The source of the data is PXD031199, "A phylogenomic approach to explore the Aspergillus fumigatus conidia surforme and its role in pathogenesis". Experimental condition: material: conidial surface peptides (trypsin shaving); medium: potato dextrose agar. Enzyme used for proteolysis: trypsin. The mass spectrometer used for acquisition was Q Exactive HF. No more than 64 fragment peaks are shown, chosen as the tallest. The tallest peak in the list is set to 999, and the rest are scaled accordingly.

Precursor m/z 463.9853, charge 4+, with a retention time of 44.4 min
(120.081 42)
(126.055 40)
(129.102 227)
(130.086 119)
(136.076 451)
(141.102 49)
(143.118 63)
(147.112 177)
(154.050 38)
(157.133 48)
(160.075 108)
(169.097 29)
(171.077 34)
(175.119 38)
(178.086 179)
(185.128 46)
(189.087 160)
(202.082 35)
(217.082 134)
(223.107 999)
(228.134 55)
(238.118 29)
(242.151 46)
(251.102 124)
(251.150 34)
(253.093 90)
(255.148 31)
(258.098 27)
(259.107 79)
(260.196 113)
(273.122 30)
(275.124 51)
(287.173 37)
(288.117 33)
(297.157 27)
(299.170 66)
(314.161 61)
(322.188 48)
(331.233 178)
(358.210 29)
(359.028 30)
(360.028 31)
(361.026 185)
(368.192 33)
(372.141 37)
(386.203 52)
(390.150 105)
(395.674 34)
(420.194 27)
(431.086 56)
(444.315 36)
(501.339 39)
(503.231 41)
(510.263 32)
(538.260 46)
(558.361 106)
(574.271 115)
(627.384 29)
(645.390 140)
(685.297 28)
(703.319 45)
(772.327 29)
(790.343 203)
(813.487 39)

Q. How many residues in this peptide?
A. 18 residues in total.

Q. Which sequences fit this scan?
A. SYSEALHHDPASGGIALK (99%)

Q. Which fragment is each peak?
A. 129.102 is y1-H2O; 130.086 is y1-NH3; 136.076 is Imm-Y; 141.102 is int. PA-CO; 147.112 is y1; 157.133 is int. AL-CO; 169.097 is int. PA; 185.128 is int. AL; 189.087 is int. SE-CO; 202.082 is int. SGG; 217.082 is int. SE; 223.107 is a2; 228.134 is int. GGI; 242.151 is int. GIA; 251.102 is b2; 251.150 is int. LH; 253.093 is int. HD; 260.196 is y2; 275.124 is int. HH; 288.117 is int. SEA; 299.170 is int. GGIA; 322.188 is int. ALH; 331.233 is y3; 390.150 is int. HHD; 444.315 is y4; 501.339 is y5; 503.231 is int. LHHD; 558.361 is y6; 627.384 is y7-H2O; 645.390 is y7; 813.487 is y9

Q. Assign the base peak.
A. That's a2 at m/z 223.107, in other words the first 2 residues (SY), charge 1+, minus CO.

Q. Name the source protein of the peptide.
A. BYS1 domain protein, putative (AFUA_5G01990, Q4WE72, Aspergillus fumigatus), residues 53 to 70.